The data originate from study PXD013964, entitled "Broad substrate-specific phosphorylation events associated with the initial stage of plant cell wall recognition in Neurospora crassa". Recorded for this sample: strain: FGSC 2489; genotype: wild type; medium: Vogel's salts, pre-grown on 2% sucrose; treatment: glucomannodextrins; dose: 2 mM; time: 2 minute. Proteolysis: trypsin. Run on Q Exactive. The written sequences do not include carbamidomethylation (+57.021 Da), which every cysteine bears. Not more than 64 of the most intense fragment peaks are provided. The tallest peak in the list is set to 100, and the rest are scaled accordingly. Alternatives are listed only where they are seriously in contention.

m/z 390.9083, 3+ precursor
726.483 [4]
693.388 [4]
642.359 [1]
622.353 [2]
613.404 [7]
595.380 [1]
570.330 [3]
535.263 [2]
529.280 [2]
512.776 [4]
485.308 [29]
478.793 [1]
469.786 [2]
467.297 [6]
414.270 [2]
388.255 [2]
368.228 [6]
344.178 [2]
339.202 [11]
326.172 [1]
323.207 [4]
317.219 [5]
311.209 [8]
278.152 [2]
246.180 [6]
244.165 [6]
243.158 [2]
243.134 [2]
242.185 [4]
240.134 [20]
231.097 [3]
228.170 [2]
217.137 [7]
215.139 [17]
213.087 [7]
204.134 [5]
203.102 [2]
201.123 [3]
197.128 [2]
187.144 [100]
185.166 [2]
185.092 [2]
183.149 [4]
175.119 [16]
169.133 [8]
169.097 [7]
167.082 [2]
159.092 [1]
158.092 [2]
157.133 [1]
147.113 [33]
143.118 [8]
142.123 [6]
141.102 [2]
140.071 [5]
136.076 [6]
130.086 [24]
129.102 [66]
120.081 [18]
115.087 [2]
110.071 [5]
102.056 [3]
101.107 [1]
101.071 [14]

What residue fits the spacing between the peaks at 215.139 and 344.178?
The residue matching the gap of 129.039 is glutamate (E), residue mass 129.043.

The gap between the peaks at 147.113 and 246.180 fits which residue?
A gap of 99.067 fits valine (V), residue mass 99.068.

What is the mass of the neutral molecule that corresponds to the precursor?
That works out to 1169.703 Da: (m/z − 1.00728) × 3.

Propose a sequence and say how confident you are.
{"TIETLKPAAVK": 0.99}

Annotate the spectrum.
147.113 is y1, 246.180 is y2, 317.219 is y3, 388.255 is y4, 485.308 is y5, 243.158 is y5^2+, 613.404 is y6, 726.483 is y7, 414.270 is y8^2+, 478.793 is y9^2+, 215.139 is b2, 344.178 is b3, 129.102 is y1-H2O, 130.086 is y1-NH3, 228.170 is y2-H2O, 469.786 is y9-H2O^2+, 197.128 is b2-H2O, 326.172 is b3-H2O, 187.144 is a2, 141.102 is int(PA-CO), 169.097 is int(PA), 203.102 is int(ET-CO), 213.087 is int(ET-H2O), 231.097 is int(ET), 240.134 is int(PAA), 242.185 is int(LK), 243.134 is int(IE), 339.202 is int(PAAV), 368.228 is int(KPAA), 101.107 is immonium K, 102.056 is immonium E

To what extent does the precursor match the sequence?
Theoretical m/z = 390.9079, thus error = +0.9 ppm.

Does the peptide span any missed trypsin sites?
Zero missed sites.

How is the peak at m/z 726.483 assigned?
m/z: 726.483 | Ion: y7 | Description: the last 7 residues (LKPAAVK), charge 1+